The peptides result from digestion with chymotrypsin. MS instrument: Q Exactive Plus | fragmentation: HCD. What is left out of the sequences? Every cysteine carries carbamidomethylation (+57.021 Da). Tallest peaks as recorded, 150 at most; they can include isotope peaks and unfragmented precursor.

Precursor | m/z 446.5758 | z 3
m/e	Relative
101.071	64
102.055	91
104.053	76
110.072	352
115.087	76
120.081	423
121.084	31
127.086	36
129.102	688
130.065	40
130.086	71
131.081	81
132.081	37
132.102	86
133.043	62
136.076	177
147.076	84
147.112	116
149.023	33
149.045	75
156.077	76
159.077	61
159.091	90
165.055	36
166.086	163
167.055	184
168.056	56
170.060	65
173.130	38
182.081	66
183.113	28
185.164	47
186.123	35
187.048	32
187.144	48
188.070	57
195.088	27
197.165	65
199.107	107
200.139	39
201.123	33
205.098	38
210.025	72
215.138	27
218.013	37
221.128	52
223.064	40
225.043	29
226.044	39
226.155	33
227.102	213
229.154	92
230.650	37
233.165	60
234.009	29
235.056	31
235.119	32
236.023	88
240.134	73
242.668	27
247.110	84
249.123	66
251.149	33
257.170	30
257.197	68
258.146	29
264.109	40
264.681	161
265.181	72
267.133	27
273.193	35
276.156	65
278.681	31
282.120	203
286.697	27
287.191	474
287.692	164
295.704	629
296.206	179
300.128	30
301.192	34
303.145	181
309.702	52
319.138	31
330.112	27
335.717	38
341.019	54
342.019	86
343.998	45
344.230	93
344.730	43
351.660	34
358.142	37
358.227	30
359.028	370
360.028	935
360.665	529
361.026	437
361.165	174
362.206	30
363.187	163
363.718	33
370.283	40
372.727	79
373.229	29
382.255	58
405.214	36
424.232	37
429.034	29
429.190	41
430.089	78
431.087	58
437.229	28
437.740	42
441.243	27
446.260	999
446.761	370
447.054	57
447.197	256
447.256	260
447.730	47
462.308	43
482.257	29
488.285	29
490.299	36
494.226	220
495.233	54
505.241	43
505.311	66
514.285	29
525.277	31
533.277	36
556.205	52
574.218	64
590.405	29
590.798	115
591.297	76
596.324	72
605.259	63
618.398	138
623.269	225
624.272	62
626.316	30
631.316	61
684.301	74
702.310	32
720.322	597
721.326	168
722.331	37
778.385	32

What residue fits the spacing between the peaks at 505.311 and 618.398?
The gap is 113.087, which matches leucine or isoleucine (L/I), residue mass 113.084.

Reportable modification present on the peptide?
No, none to report.

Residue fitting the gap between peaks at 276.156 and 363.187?
Observed 87.031, residue mass 87.032, matched to serine (S).

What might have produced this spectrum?
KKTFLPEMSEK
Assignment confidence: 99%
Competing matches: -

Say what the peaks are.
102.06 imm E | 104.05 imm M | 120.08 imm F | 121.08 imm F M+1 | 129.10 b2^2 | 130.09 y1-NH3 | 147.11 y1 | 257.20 b2 | 258.15 y2-H2O | 276.16 y2 | 301.19 b5-NH3^2 | 309.70 b5^2 | 351.66 y6-H2O^2 | 358.14 internal-PEM | 358.23 b6^2 | 360.67 y6^2 | 361.17 y6^2 M+1 | 362.21 internal-TFL | 363.19 y3 | 488.29 b4-NH3 | 490.30 internal-KTFL | 494.23 y4 | 495.23 y4 M+1 | 505.31 b4 | 574.22 internal-PEMSE | 590.41 a5 | 605.26 y5-H2O | 618.40 b5 | 623.27 y5 | 624.27 y5 M+1 | 702.31 y6-H2O | 720.32 y6 | 721.33 y6 M+1 | 722.33 y6 M+2

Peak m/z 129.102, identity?
The ion at m/z 129.102 is b2^2, corresponding to the first 2 residues (KK), charge 2+.

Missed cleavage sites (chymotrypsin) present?
Cleavage did not occur after F4; the total is 1.